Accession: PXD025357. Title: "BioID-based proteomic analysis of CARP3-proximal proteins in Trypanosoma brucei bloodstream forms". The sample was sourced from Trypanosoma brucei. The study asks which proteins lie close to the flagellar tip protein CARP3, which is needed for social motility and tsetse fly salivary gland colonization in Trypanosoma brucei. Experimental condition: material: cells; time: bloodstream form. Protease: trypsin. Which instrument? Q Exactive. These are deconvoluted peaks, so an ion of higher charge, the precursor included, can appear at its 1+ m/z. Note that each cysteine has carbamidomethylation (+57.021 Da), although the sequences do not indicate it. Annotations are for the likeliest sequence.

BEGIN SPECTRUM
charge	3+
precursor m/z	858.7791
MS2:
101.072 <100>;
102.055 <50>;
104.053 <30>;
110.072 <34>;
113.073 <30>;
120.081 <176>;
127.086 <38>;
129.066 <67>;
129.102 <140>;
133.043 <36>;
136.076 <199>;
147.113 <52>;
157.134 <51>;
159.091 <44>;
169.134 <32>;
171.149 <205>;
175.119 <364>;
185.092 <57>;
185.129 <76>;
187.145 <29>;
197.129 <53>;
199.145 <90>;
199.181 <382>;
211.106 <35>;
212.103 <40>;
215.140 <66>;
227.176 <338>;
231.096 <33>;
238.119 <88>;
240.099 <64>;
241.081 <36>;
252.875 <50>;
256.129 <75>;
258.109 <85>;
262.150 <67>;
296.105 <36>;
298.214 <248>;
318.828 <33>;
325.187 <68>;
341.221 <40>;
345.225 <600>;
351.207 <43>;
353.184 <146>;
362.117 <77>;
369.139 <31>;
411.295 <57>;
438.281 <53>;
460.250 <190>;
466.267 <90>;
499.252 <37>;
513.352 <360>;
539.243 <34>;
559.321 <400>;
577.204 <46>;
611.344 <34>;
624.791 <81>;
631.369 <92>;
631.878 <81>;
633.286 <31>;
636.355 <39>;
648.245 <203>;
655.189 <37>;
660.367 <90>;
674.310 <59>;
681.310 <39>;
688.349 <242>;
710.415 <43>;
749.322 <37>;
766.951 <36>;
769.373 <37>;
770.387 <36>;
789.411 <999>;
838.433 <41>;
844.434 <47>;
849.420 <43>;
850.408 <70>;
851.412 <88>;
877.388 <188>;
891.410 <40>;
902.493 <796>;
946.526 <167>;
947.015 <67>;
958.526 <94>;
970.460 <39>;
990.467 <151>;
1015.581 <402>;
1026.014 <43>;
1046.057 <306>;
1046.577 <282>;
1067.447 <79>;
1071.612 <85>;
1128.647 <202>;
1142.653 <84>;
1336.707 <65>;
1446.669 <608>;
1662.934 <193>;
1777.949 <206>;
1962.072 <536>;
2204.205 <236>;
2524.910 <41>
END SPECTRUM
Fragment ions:
* 175.119 = y1 +R
* 345.225 = y3 +GL
* 460.250 = y4 +N(+0.98)
* 559.321 = y5 +V
* 789.411 = y7 +TE
* 902.493 = y8 +I
* 1015.581 = y9 +L
* 199.145 = b2 +VV
* 749.322 = b7
* 877.388 = b8 +Q
* 990.467 = b9 +L
* 1446.669 = b13
* 353.184 = b4-H2O
* 171.149 = a2
* 157.134 = internal AL-CO
* 185.129 = internal AL
* 187.145 = internal IT-CO
* 197.129 = internal IT-H2O
* 199.181 = internal LL-CO
* 215.140 = internal IT
* 227.176 = internal LL
* 231.096 = internal TE
* 240.099 = internal QE-H2O
* 258.109 = internal QE
* 298.214 = internal ALL
* 411.295 = internal ALLI
* 499.252 = internal QLQE
* 101.072 = immonium Q
* 102.055 = immonium E
* 120.081 = immonium F
* 133.043 = immonium C(cam)
Peptide candidates: {"VVDGCFAQLQEQALLITEVN(+0.98)GLR": "99%"}
Mods: deamidation on N20 | Intensity explained: 53% | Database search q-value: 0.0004 | Source protein: Flagellar attachment zone protein 1 conserved domain-containing protein (Tb09.160.1160, Q38FS0) | Protein positions: 260-282 | Stretches of unproven order: D3-A7, Q10-A13, T17-E18, G21-L22